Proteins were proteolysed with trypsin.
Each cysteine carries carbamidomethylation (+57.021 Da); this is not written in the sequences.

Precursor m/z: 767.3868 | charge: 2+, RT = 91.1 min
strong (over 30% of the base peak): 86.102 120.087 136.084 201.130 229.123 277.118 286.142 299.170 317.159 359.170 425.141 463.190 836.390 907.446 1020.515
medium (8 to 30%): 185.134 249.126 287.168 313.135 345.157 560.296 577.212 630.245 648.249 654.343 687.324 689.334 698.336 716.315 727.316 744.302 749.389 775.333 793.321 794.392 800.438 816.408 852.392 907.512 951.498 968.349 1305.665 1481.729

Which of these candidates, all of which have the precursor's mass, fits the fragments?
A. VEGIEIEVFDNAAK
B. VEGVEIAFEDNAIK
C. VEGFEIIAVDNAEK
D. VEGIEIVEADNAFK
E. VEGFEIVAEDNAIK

B = VEGVEIAFEDNAIK.

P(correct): 99%
Fragment assignments: 201.130 is a2, 229.123 is b2, 286.142 is b3, 299.170 is internal NAI, 560.296 is y5, 689.334 is y6, 836.390 is y7, 907.446 is y8, 1020.515 is y9, 1305.665 is y12